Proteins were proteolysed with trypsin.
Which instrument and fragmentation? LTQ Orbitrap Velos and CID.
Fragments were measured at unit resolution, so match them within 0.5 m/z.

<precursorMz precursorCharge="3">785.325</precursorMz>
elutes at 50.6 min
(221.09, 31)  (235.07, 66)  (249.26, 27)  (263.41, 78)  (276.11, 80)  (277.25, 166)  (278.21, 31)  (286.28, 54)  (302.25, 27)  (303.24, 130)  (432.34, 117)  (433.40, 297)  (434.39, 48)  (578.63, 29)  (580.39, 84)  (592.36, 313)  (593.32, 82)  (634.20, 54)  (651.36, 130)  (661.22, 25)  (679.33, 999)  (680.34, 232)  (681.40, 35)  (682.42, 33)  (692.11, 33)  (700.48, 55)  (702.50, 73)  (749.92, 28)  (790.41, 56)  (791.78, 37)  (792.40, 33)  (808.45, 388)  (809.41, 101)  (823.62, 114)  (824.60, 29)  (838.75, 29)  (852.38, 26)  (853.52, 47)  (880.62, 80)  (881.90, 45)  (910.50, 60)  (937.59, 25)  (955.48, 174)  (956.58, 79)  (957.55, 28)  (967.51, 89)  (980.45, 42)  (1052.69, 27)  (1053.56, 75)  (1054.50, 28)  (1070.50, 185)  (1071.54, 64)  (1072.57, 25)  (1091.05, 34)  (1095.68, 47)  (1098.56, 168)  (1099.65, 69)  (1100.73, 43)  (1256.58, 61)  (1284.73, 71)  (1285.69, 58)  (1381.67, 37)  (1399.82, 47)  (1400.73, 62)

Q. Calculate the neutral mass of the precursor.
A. From (m/z − 1.00728) × 3 we get 2352.953 Da.

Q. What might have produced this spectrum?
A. [iTRAQ8plex]-QM[Oxidation]ADGGW[Dioxidation]GEDFESC[Carbamidomethyl]EQR
Estimated probability: 90%

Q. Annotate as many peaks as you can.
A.
679.33	y5
808.45	y6
592.36	y4
433.40	b1
680.34	y5 isotope
1070.50	y8
955.48	y7
1098.56	b7
651.36	b3
303.24	y2
432.34	y3
823.62	b5
809.41	y6 isotope
580.39	b2
593.32	y4 isotope
880.62	b6
956.58	y7 isotope
1284.73	b9
1099.65	b7 isotope
1071.54	y8 isotope
1256.58	y10
1285.69	b9 isotope
790.41	y6-H2O
700.48	b10 2+
286.28	y2-NH3
434.39	b1 isotope
881.90	b13 2+
1381.67	b10-H2O
824.60	b5 isotope
852.38	y14 2+

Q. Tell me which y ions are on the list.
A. y2, y3, y4, y5, y6, y7, y8, y10 and y14.

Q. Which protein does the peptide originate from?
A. Lanosterol synthase (Lss, P48450, Rattus norvegicus), residues 624 to 640.

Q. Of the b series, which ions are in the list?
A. b1, b2, b3, b5, b6, b7, b9, b10 and b13.